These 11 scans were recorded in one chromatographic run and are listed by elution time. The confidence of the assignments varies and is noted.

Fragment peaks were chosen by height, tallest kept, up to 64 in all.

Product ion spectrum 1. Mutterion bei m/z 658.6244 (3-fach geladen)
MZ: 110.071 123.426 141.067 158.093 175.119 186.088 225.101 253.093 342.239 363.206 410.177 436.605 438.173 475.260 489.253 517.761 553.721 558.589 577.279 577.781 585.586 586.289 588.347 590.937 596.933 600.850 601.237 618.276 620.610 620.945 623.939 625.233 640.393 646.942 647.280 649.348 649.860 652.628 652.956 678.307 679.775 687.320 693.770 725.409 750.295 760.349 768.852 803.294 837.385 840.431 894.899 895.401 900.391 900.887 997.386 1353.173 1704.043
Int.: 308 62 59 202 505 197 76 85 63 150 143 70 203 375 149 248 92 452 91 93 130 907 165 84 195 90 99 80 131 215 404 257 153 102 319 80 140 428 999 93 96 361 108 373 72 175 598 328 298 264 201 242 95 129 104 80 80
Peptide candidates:
* NADHYSDHGHDHIGKDR, probability 99%
Modified residues: none | Chemical formula: C81H116N30O29 | Matched intensity: 82%
Fragment assignments:
y1 175.119
y4 475.260
y5 588.347
y6 725.409
y6 2+ 363.206
y7 840.431
y8 2+ 489.253
y9 2+ 517.761
y10 2+ 586.289
y12 2+ 687.320
y13 2+ 768.852
y14 2+ 837.385
y14 3+ 558.589
y15 2+ 894.899
y15 3+ 596.933
y16 3+ 620.610
b2 186.088
b4 438.173
b5 601.237
b7 803.294
b9 997.386
b11 2+ 625.233
b12 2+ 693.770
b13 2+ 750.295
b16 2+ 900.391
y10-H2O 2+ 577.279
y10-NH3 2+ 577.781
y12-H2O 2+ 678.307
y13-NH3 2+ 760.349
a2 158.093
a4 410.177
precursor-H2O 3+ 652.628
precursor-NH3 3+ 652.956
int DH-CO 225.101
int DH 253.093
immonium H 110.071
y16 3+ isotope 620.945
y15 2+ isotope 895.401
b16 2+ isotope 900.887

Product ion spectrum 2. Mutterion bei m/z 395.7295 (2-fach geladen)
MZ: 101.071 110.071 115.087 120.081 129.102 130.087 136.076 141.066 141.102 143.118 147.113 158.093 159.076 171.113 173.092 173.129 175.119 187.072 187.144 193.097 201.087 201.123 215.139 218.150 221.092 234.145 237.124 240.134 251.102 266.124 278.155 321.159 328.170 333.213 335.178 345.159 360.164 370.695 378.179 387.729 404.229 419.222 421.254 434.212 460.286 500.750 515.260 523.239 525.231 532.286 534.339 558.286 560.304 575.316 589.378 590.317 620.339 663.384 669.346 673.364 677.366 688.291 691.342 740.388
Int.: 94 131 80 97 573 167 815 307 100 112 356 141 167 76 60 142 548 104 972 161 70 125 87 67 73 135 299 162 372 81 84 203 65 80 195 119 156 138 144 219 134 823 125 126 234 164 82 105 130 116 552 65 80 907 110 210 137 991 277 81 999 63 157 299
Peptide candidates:
* IGC[+71.0371]LVSK, probability 90%
Fragment assignments:
y1 147.113
y2 234.145
y3 333.213
y5 620.339
y6 677.366
b2 171.113
b3 345.159
y1-H2O 129.102
y1-NH3 130.087
y4-NH3 2+ 215.139
a2 143.118
Likely also present: ADYPAHQWAK (3+), giving b2 187.072, y2 218.150, y3 404.229, y4 532.286, y5 669.346, y6 740.388

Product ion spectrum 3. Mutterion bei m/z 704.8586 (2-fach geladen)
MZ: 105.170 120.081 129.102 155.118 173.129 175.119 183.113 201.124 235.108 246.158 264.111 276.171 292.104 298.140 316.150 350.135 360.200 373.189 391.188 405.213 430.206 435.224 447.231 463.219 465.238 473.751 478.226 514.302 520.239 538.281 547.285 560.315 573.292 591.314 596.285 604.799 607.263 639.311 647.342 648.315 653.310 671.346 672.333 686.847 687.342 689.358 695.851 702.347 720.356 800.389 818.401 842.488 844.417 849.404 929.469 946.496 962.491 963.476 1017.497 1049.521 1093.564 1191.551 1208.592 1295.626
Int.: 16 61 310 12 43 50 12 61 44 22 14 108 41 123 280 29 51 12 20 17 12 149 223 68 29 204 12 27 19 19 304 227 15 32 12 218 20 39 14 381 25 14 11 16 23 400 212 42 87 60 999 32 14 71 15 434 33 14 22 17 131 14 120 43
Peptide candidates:
* LSDFKEEISNAR, probability 99%
Modified residues: none | Chemical formula: C60H97N17O22 | Matched intensity: 89%
Fragment assignments:
y1 175.119
y2 246.158
y3 360.200
y4 447.231
y5 560.315
y6 689.358
y7 818.401
y8 946.496
y8 2+ 473.751
y9 1093.564
y9 2+ 547.285
y10 1208.592
y10 2+ 604.799
y11 1295.626
y11 2+ 648.315
b2 201.124
b3 316.150
b4 463.219
b5 591.314
b6 720.356
b7 849.404
b8 962.491
b9 1049.521
y4-NH3 430.206
y6-H2O 671.346
y6-NH3 672.333
y7-H2O 800.389
y8-NH3 929.469
y8-NH3 2+ 465.238
y9-H2O 2+ 538.281
y10-NH3 2+ 596.285
y11-H2O 2+ 639.311
b2-H2O 183.113
b3-H2O 298.140
b6-H2O 702.347
a2 173.129
a4 435.224
precursor-H2O 2+ 695.851
int FK 276.171
int SDF 350.135
int FKE 405.213
int SDFK 478.226
int DFKE 520.239
immonium F 120.081

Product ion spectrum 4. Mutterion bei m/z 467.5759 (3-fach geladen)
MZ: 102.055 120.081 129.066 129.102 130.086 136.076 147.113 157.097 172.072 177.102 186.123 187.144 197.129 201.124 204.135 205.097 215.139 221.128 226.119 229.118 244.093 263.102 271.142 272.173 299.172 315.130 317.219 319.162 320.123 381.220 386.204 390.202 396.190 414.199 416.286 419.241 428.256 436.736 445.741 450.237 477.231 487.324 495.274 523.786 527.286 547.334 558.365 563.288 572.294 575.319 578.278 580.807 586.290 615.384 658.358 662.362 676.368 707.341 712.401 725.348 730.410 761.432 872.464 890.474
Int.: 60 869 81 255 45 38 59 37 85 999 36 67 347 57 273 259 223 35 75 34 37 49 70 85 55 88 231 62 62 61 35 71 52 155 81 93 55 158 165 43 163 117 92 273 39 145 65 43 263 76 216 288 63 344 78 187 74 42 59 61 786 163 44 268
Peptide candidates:
* KVEAFTFTSADGK, probability 99%
Modified residues: none | Chemical formula: C63H97N15O21 | Matched intensity: 26%
Fragment assignments:
y1 147.113
y2 204.135
y3 319.162
y4 390.202
y5 477.231
y6 578.278
y7 725.348
b5 575.319
b6 676.368
y1-H2O 129.102
y1-NH3 130.086
y2-H2O 186.123
y7-H2O 707.341
b6-H2O 658.358
int ADG 244.093
int FTF 396.190
immonium E 102.055
immonium F 120.081
Likely also present: GFDGAAVIGK (2+), giving b2 205.097, y3 317.219, b3 320.123, y4 416.286, y5 487.324, y6 558.365, y7 615.384, y8 730.410

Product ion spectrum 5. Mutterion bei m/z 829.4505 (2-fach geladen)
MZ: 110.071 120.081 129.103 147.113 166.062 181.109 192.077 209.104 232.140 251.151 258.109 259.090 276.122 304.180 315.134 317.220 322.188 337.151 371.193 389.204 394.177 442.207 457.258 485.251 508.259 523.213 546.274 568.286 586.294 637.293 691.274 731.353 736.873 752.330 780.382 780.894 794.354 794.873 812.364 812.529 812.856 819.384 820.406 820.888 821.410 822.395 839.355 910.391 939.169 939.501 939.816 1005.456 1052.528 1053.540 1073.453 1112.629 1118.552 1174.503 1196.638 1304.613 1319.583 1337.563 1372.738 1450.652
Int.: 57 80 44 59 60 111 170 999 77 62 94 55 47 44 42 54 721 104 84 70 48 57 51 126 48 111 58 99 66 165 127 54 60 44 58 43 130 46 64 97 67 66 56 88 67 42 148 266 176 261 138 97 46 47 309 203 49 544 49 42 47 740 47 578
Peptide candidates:
* FVNNAPEKVIEIER, probability 60%
Fragment assignments:
b5 546.274
b10 1112.629
immonium F 120.081
Likely also present: AHLYTYASDEFEGR (2+), giving b2 209.104, y2 232.140, b3 322.188, b4 485.251, b5 586.294, y5 637.293, y7 839.355, y8 910.391, y9 1073.453, y10 1174.503, y11 1337.563, y12 1450.652

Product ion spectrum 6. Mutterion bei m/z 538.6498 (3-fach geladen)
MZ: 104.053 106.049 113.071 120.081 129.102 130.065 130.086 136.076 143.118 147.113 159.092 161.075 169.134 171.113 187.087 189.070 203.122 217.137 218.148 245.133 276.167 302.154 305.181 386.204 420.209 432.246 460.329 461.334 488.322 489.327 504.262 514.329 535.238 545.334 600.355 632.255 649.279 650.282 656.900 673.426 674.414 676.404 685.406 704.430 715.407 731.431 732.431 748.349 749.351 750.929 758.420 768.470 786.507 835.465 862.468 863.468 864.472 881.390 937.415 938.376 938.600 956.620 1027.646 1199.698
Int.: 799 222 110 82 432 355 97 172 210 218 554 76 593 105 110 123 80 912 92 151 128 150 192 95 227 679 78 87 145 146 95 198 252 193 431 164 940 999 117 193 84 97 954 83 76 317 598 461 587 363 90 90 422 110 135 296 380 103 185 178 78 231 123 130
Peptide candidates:
* IMGLGDAGIIKIPSTK, probability 99%
Modified residues: none | Chemical formula: C72H128N18O21S | Matched intensity: 47%
Fragment assignments:
y1 147.113
y4 432.246
y5 545.334
y6 673.426
y7 786.507
y9 956.620
y10 1027.646
y10 2+ 514.329
y12 1199.698
y12 2+ 600.355
y13 2+ 656.900
y14 2+ 685.406
y15 2+ 750.929
b2 245.133
b3 302.154
y1-H2O 129.102
y1-NH3 130.086
y3-H2O 2+ 159.092
y9-H2O 938.600
y14-H2O 2+ 676.404
a2 217.137
int GL-CO 143.118
int MG-CO 161.075
int GL 171.113
int MG 189.070
immonium M 104.053
Likely also present: KVFLWGMVNDDSAK (3+), giving y3 305.181, y4 420.209, b4 488.322, y5 535.238, y6 649.279, y7 748.349, b7 862.468

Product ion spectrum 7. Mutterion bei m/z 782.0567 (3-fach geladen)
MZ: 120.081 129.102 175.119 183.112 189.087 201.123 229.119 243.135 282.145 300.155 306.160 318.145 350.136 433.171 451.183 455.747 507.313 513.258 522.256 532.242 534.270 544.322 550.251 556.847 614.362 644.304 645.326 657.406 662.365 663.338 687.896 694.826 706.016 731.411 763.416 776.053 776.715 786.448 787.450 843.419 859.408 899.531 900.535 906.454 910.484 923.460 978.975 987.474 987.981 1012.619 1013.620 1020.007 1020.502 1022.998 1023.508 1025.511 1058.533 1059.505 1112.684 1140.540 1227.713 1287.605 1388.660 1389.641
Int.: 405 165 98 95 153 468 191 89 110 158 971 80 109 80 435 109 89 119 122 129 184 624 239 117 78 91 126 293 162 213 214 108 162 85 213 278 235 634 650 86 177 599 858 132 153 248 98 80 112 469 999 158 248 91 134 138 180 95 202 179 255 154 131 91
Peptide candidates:
* EVAAQKDTITFDDFTKLDMR, probability 99%
Modified residues: none | Chemical formula: C102H162N26O35S | Matched intensity: 41%
Fragment assignments:
y1 175.119
y2 306.160
y4 534.270
y5 662.365
y6 763.416
y7 910.484
y7 2+ 455.747
y8 1025.511
y8 2+ 513.258
y9 1140.540
y10 1287.605
y10 2+ 644.304
y11 1388.660
y11 2+ 694.826
y14 2+ 859.408
y15 2+ 923.460
y16 2+ 987.474
y17 2+ 1022.998
y18 2+ 1058.533
y18 3+ 706.016
b2 229.119
b3 300.155
b8 843.419
b18 2+ 1020.007
y16-NH3 2+ 978.975
b3-H2O 282.145
a2 201.123
precursor-H2O 3+ 776.053
immonium F 120.081
y16 2+ isotope 987.981
b18 2+ isotope 1020.502
y17 2+ isotope 1023.508
Likely also present: TSFDVLIEIPKGSR (2+), giving b2 189.087, b4 451.183, y5 544.322, b5 550.251, y6 657.406, b6 663.338, y7 786.448, y8 899.531, y9 1012.619

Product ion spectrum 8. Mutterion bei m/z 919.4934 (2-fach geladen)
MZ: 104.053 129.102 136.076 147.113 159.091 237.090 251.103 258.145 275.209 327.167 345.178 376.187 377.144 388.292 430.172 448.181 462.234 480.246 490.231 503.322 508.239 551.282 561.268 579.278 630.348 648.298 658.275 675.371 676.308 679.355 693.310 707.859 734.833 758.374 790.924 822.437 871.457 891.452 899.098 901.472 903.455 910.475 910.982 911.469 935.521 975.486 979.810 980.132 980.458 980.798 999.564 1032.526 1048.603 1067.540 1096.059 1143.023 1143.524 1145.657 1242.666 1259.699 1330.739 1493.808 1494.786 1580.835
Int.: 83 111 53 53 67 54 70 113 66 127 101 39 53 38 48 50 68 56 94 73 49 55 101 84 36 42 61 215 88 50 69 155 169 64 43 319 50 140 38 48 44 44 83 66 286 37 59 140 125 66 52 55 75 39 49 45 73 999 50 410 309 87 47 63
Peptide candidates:
* SGLSYANPILFGDDIKK, probability 99%
Modified residues: none | Chemical formula: C84H132N20O26 | Matched intensity: 65%
Fragment assignments:
y1 147.113
y2 275.209
y3 388.292
y4 503.322
y6 675.371
y7 822.437
y8 935.521
y9 1048.603
y10 1145.657
y11 1259.699
y11 2+ 630.348
y12 1330.739
y13 1493.808
y14 1580.835
y14 2+ 790.924
b3 258.145
b4 345.178
b5 508.239
b6 579.278
b9 903.455
y1-H2O 129.102
y11-NH3 1242.666
b4-H2O 327.167
b5-H2O 490.231
b6-H2O 561.268
a5 480.246
a6 551.282
precursor-H2O 2+ 910.475
precursor-NH3 2+ 910.982
int SY 251.103
immonium Y 136.076

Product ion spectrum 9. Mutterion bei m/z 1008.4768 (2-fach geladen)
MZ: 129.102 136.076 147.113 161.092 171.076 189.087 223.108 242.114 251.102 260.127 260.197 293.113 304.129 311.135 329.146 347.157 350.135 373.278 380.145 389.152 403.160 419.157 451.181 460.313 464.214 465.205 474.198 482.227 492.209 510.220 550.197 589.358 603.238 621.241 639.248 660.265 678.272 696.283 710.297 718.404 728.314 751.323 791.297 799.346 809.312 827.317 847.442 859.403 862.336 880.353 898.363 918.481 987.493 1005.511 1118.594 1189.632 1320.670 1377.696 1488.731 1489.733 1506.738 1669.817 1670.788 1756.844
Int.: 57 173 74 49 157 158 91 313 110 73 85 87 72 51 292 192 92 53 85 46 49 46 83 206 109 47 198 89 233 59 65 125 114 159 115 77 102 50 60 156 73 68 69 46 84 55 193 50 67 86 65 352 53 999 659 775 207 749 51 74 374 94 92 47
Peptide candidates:
* STASYEGMALSAEEESLLK, probability 99%
Modified residues: none | Chemical formula: C85H138N20O34S | Matched intensity: 82%
Fragment assignments:
y1 147.113
y2 260.197
y3 373.278
y4 460.313
y5 589.358
y6 718.404
y7 847.442
y8 918.481
y9 1005.511
y10 1118.594
y11 1189.632
y12 1320.670
y13 1377.696
y14 1506.738
y16 1756.844
b2 189.087
b3 260.127
b4 347.157
b5 510.220
b7 696.283
b9 898.363
y1-H2O 129.102
y9-H2O 987.493
y14-H2O 1488.731
b2-H2O 171.076
b3-H2O 242.114
b4-H2O 329.146
b5-H2O 492.209
b7-H2O 678.272
b8-H2O 809.312
b9-H2O 880.353
a2 161.092
a5 482.227
int SY-CO 223.108
int SY 251.102
int YE 293.113
int YEG 350.135
int SYE 380.145
int EGMA 389.152
int ASYE 451.181
immonium Y 136.076
y14-H2O isotope 1489.733

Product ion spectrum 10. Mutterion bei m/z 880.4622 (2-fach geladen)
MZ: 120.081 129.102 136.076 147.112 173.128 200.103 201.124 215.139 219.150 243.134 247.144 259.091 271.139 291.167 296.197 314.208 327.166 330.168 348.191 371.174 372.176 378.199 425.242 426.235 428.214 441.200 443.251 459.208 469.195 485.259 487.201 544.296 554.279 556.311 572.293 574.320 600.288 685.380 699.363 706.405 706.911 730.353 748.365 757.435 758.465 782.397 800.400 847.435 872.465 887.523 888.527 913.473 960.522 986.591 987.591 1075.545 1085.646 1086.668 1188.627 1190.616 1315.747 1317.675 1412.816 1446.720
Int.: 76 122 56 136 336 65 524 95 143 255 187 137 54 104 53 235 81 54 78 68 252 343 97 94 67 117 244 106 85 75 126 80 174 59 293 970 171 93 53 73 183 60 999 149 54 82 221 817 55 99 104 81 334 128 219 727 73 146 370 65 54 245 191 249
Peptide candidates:
* SLIEELDIVC[+71.0371]PVSGSK, probability 90%
Fragment assignments:
y1 147.112
y3 291.167
y4 378.199
y6 574.320
y7 748.365
y8 847.435
y9 960.522
y10 1075.545
y11 1188.627
y12 1317.675
y13 1446.720
b2 201.124
b3 314.208
b4 443.251
b5 572.293
b6 685.380
b7 800.400
y1-H2O 129.102
y6-H2O 556.311
y7-H2O 730.353
b3-H2O 296.197
b4-H2O 425.242
b5-H2O 554.279
b7-H2O 782.397
a2 173.128
a5 544.296
int IE-CO 215.139
int IE 243.134
int EE 259.091
int VC[+71.0371]P 371.174
int IEE 372.176
int PVSGS 428.214
int LIEE 485.259
int EELD 487.201

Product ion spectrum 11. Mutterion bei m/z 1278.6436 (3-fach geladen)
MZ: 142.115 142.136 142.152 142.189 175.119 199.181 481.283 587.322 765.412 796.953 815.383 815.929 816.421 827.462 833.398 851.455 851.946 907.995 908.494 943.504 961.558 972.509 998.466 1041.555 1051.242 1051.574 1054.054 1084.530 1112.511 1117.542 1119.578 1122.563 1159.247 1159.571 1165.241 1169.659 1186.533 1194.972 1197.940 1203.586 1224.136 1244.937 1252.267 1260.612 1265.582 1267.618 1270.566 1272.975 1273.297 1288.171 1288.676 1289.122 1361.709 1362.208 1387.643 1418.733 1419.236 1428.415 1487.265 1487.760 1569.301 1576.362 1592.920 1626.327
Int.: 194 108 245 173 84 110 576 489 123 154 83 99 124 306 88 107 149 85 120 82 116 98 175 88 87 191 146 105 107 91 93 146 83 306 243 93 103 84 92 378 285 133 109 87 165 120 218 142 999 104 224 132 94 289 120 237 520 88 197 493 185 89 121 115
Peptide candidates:
* LIDQNNYHNFQPLMYQIATGGLEPDSIAYPVRR, probability 90%
Modified residues: none | Chemical formula: C172H261N47O51S | Matched intensity: 42%
Fragment assignments:
y1 175.119
y8 961.558
y8 2+ 481.283
y10 2+ 587.322
y14 2+ 765.412
y15 2+ 815.929
y16 2+ 851.455
y17 2+ 907.995
y22 2+ 1224.136
y23 2+ 1288.171
y24 2+ 1361.709
y25 2+ 1418.733
y26 2+ 1487.265
b8 998.466
b9 1112.511
b11 1387.643
a2 199.181
precursor-NH3 3+ 1272.975
y17 2+ isotope 908.494
y23 2+ isotope 1288.676
y24 2+ isotope 1362.208
y25 2+ isotope 1419.236
y26 2+ isotope 1487.760

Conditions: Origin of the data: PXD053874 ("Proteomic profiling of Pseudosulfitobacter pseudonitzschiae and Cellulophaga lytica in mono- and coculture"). Species listed for the study: Cellulophaga lytica and Pseudosulfitobacter pseudonitzschiae. Sample conditions: material: cells from agar colonies; medium: RMAR agar (1.2% agar). Proteolysis was carried out with trypsin. Spectra from Orbitrap Exploris 480, fragmentation method HCD.